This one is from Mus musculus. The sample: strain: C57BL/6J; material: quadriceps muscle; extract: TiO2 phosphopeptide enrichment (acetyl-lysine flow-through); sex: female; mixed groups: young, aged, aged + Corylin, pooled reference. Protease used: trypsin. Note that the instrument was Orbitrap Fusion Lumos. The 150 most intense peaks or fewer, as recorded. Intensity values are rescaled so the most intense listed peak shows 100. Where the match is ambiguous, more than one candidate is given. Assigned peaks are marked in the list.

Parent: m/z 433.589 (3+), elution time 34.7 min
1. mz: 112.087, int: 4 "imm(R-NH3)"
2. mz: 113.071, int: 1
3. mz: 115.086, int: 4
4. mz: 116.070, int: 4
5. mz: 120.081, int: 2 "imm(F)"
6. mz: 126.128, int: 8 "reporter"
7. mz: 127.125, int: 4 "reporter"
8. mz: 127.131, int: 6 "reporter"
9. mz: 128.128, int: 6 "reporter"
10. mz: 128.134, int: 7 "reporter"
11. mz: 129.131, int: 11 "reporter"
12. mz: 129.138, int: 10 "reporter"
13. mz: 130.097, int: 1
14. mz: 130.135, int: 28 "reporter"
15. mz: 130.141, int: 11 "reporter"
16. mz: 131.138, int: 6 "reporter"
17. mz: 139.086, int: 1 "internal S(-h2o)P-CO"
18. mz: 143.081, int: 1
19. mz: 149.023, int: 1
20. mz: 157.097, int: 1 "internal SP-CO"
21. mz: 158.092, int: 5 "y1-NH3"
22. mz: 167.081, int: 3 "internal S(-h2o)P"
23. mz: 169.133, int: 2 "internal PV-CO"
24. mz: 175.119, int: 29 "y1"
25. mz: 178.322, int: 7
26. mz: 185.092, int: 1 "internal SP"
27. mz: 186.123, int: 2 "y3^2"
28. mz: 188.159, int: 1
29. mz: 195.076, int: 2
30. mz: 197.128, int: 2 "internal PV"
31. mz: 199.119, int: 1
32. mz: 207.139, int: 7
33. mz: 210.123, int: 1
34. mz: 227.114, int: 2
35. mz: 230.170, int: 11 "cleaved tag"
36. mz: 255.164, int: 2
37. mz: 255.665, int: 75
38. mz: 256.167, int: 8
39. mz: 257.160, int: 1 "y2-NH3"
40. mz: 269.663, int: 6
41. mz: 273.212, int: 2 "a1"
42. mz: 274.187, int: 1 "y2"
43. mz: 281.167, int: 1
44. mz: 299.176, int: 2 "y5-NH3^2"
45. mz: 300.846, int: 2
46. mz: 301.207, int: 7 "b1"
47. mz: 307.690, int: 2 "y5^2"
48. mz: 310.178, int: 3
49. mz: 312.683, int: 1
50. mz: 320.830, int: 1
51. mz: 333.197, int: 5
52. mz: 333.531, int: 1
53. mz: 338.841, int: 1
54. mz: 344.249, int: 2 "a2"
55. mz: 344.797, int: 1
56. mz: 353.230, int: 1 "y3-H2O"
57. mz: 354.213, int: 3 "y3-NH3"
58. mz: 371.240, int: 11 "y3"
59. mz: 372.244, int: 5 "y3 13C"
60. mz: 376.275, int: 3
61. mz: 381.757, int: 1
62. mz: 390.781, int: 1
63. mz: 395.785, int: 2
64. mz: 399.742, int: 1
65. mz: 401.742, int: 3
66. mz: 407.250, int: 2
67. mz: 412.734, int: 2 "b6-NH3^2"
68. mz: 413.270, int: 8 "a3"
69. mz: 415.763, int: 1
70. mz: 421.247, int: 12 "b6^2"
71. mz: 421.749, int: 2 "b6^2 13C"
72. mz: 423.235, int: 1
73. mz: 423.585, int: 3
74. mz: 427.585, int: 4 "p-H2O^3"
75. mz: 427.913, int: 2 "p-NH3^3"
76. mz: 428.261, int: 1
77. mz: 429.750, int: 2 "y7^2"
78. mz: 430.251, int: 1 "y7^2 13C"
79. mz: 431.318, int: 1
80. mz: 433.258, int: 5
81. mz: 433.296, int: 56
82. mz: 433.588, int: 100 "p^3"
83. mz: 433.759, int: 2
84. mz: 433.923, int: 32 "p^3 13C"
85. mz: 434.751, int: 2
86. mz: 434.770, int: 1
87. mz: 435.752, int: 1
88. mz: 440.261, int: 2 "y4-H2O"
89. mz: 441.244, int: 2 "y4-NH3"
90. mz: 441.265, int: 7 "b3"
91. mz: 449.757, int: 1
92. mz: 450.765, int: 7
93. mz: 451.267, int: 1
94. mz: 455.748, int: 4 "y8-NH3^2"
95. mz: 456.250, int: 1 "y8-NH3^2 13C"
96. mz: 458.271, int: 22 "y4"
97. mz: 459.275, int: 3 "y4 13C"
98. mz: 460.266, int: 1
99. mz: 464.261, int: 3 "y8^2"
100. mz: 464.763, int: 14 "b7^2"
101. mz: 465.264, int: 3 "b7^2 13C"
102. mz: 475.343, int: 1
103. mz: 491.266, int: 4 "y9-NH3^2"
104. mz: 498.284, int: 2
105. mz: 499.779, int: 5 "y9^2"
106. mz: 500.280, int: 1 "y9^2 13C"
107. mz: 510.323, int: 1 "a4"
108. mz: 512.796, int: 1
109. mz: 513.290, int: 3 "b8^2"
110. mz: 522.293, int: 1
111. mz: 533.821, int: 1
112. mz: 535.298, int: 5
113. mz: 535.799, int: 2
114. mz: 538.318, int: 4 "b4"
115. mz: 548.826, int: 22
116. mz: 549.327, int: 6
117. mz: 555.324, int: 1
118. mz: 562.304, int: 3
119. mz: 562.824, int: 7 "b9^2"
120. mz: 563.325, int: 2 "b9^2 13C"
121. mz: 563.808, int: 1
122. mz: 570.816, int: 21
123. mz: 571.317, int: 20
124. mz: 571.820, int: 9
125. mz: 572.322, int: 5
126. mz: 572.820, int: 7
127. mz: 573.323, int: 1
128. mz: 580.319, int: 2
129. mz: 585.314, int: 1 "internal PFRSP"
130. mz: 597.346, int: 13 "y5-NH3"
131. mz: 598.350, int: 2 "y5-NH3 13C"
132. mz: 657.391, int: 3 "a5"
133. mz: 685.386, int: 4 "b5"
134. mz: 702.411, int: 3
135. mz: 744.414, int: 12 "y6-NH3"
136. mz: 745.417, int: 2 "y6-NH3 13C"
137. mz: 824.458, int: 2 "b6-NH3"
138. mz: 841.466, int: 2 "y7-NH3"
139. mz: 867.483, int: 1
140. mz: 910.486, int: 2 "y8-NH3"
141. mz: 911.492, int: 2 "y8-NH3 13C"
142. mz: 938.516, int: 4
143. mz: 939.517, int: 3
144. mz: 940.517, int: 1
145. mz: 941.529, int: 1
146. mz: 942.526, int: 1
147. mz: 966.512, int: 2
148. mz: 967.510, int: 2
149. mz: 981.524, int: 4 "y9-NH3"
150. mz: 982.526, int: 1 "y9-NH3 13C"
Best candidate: (tmt)-AAS(-h2o)PFRSPVR - 90%
Mods: a TMT 6/10/11-plex tag on the N-terminus and dehydration on S3
Calculated monoisotopic mass: 1297.7458 Da
Explained intensity: 58%
Backbone bonds with an ion: 9 of 9
Protein: BAG family molecular chaperone regulator 3 (Bag3, Q9JLV1)
Protein positions: 268-277